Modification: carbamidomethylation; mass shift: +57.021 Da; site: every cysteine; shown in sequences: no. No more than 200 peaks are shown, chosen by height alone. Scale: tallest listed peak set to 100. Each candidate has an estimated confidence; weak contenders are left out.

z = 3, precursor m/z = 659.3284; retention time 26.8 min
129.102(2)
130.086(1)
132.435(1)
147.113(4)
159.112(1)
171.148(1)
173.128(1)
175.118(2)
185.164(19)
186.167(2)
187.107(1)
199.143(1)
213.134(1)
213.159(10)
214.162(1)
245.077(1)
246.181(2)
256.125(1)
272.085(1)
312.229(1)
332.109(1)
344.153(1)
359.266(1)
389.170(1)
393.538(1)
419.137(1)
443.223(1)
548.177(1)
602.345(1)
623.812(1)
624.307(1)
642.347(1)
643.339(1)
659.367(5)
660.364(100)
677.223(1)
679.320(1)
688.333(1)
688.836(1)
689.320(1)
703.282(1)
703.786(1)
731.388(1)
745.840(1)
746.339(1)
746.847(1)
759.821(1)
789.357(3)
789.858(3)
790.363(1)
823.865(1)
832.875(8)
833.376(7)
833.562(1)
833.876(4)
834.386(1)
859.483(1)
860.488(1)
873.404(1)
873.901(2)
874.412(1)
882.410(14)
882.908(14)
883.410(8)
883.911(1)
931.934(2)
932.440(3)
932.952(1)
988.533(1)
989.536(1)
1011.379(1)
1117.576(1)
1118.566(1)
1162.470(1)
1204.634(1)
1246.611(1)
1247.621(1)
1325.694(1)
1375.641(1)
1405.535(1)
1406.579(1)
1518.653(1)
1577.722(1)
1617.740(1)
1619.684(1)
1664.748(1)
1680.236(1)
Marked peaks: 147.113 (y1); 246.181 (y2); 359.266 (y3); 602.345 (y5); 731.388 (y6); 859.483 (y7); 988.533 (y8); 1117.576 (y9); 1246.611 (y10); 623.812 (y10++); 1375.641 (y11); 688.333 (y11++); 745.840 (y12++); 1577.722 (y13); 789.357 (y13++); 1664.748 (y14); 832.875 (y14++); 882.410 (y15++); 931.934 (y16++); 213.159 (b2); 312.229 (b3); 1617.740 (b14); 129.102 (y1-H2O); 130.086 (y1-NH3); 679.320 (y11-H2O++); 823.865 (y14-H2O++); 873.404 (y15-H2O++); 873.901 (y15-NH3++); 185.164 (a2); 159.112 (internal VS-CO); 171.148 (internal VV-CO); 187.107 (internal VS); 199.143 (internal VV); 245.077 (internal DE); 332.109 (internal SDE); 419.137 (internal SSDE); 186.167 (a2 isotope); 214.162 (b2 isotope); 688.836 (y11++ isotope); 746.339 (y12++ isotope); 746.847 (y12++ 2nd isotope); 789.858 (y13++ isotope); 790.363 (y13++ 2nd isotope); 833.376 (y14++ isotope); 833.876 (y14++ 2nd isotope); 860.488 (y7 isotope); 882.908 (y15++ isotope); 883.410 (y15++ 2nd isotope); 883.911 (y15++ 3rd isotope); 932.440 (y16++ isotope); 989.536 (y8 isotope); 1247.621 (y10 isotope)
Peptide: IVVSSDEEEEKENELVK
Probability: 0.99
PTMs: none; Chemical formula: C83H138N20O35; Intensity explained: 53%; Backbone bonds with an ion: 15 of 16; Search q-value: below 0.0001; Protein: Probable uridine-cytidine kinase (B0001.4, Q17413); Organism: Caenorhabditis elegans; Stretches of unproven order: N13-E14

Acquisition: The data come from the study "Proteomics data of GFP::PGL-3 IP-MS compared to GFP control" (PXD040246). organism=Caenorhabditis elegans. Experimental condition: material: embryos; treatment: heat stress (26 °C); extract: GFP-Trap immunoprecipitation. Digest: trypsin. Fragmentation was carried out by HCD, with Orbitrap Exploris 480 as the instrument.